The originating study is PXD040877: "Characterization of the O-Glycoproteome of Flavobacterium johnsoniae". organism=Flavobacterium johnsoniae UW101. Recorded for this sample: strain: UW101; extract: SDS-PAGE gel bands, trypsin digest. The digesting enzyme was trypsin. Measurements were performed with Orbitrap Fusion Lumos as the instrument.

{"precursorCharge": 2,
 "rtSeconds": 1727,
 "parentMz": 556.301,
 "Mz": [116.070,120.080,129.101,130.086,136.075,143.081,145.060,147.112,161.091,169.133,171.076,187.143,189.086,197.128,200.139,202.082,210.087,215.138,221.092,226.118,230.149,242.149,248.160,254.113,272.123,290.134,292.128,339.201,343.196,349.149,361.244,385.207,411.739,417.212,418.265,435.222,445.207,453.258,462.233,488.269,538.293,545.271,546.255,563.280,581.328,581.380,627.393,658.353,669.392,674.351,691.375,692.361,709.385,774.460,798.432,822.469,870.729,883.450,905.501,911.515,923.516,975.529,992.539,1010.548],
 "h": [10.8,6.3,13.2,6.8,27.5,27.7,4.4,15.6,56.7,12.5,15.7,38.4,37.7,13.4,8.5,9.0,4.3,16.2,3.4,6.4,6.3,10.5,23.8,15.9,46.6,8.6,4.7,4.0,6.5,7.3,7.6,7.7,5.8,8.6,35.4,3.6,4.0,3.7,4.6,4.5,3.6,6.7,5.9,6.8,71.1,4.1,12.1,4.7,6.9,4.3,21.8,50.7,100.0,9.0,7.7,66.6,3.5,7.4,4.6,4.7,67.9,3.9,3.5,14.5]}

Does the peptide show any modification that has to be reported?
No, none to report.

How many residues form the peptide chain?
Number of residues: 10.

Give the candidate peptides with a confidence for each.
TSTIQYGLTK, 99%

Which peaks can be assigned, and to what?
y1-H2O 129.101, y1-NH3 130.086, immonium Y 136.075, y1 147.112, a2 161.091, b2-H2O 171.076, int TI-CO 187.143, b2 189.086, int TI-H2O 197.128, int TI 215.138, int YG 221.092, y2-H2O 230.149, int IQ 242.149, y2 248.160, b3-H2O 272.123, b3 290.134, int QY 292.128, int TIQ 343.196, int QYG 349.149, y3 361.244, b4-H2O 385.207, y7++ 411.739, y4 418.265, int YGLT 435.222, y8-H2O++ 453.258, int IQYG 462.233, y5 581.328, y6-H2O 691.375, y6-NH3 692.361, y6 709.385, y7 822.469, y8-H2O 905.501, y8 923.516, y9-H2O 992.539, y9 1010.548

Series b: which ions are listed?
b2 and b3.

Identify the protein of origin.
RagB/SusD domain protein (Fjoh_4815, A5FAF6), residues 299 to 308.

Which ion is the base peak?
The peak at m/z 709.385 is the ion y6, which here means the last 6 residues (QYGLTK), charge 1+.

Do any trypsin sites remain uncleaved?
None were missed.